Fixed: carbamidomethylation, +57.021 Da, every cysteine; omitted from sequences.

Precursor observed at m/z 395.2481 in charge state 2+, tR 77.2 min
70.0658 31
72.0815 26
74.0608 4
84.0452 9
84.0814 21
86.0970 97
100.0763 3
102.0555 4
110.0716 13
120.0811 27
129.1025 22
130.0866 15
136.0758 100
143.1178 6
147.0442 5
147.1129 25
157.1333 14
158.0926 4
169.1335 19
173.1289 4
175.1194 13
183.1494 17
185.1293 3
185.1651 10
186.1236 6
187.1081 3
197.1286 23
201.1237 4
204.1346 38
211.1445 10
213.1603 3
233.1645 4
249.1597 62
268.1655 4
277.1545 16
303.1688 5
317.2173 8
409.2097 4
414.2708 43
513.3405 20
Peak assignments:
y1+ +K	147.1129
y4+ +GPI	414.2708
y5+ +V	513.3405
b2+ +YI	277.1545
y1-H2O+	129.1025
y1-NH3+	130.0866
a2+	249.1597
internal PI-CO	183.1494
internal IV-CO	185.1651
internal PI	211.1445
internal IV	213.1603
internal GPI	268.1655
imm P	70.0658
imm V	72.0815
imm K-NH3	84.0814
imm L/I	86.0970
imm Y	136.0758
Hits:
#1 YIVGPIK	0.80
Neutral mass: 788.482 Da

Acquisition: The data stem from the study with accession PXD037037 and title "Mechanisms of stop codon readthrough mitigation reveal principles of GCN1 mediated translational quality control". The study covers Caenorhabditis elegans and Homo sapiens. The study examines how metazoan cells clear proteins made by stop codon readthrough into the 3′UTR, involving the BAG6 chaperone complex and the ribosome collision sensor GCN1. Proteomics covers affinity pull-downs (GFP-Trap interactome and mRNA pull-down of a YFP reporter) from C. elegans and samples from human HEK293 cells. Enzymatic digestion was performed using trypsin. The instrument in this experiment was Q Exactive HF; ions were fragmented by HCD.